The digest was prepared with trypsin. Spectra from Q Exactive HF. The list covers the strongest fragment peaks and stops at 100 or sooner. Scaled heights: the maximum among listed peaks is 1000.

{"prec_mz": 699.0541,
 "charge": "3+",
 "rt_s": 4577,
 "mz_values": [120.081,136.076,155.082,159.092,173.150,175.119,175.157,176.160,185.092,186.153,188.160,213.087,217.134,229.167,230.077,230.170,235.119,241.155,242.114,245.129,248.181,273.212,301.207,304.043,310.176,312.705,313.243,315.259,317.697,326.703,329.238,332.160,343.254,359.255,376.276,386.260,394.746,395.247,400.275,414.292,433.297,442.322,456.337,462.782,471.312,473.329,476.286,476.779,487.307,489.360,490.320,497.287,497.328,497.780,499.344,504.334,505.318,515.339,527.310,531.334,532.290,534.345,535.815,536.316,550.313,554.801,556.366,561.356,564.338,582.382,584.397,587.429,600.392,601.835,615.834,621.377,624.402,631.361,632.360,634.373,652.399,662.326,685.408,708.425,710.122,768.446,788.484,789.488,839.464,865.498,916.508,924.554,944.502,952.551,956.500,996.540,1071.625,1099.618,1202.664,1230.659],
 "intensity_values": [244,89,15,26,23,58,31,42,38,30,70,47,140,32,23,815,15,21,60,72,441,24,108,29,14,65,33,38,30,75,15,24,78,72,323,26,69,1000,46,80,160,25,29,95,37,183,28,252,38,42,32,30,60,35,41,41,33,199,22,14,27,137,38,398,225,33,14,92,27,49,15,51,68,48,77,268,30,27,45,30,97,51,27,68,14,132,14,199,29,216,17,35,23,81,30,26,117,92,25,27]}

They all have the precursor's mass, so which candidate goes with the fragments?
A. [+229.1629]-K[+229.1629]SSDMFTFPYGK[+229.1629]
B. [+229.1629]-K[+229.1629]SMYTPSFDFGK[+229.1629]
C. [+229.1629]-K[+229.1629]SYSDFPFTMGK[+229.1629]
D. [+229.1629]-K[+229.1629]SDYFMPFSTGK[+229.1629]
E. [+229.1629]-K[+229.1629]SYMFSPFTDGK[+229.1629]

[+229.1629]-K[+229.1629]SDYFMPFSTGK[+229.1629], labeled D.

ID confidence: near certain, 99%
Marked peaks: 120.081 (imm(F)), 136.076 (imm(Y)), 217.134 (int. PF-CO), 230.170 (tag ion), 245.129 (int. PF), 332.160 (int. PFS), 376.276 (y1), 395.247 (b3++), 433.297 (y2), 476.779 (b4++), 534.345 (y3), 550.313 (b5++), 587.429 (b1), 615.834 (b6++), 621.377 (y4), 768.446 (y5), 789.488 (b3), 865.498 (y6), 924.554 (a4), 952.551 (b4), 996.540 (y7), 1071.625 (a5), 1099.618 (b5), 1202.664 (a6), 1230.659 (b6)